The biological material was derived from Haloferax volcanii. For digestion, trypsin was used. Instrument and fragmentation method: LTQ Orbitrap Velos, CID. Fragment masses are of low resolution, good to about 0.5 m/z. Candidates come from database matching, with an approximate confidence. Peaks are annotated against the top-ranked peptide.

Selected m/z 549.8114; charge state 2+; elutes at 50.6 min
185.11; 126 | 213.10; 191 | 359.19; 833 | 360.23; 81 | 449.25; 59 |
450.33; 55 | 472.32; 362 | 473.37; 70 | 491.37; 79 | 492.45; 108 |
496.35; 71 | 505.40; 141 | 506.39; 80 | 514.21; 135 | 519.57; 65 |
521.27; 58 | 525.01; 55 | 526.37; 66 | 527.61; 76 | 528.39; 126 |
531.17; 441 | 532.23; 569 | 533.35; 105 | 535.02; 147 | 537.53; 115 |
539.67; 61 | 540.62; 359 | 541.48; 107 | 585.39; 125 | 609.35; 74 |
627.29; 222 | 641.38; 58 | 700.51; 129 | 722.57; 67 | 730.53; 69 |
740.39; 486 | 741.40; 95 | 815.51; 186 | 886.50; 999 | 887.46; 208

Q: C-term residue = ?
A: R (arginine).

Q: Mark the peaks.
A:
y3+ +PSR 359.19
y4+ +L 472.32
y5+ +L 585.39
y6+ +D 700.51
y7+ +D 815.51
y8+ +A 886.50
b2+ +LV 213.10
b5+ +ADD 514.21
b6+ +L 627.29
b7+ +L 740.39
b5-H2O+ 496.35
b6-H2O+ 609.35
a2+ 185.11
prec-H2O++ 540.62
y3+ M+1 360.23
y4+ M+1 473.37
b7+ M+1 741.40
y8+ M+1 887.46

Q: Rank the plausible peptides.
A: LVADDLLPSR - 0.99

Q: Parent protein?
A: APC family permease (FQA18_12725, A0A6C0US12), residues 302 to 311 (not unique: other genes encoding it, 1).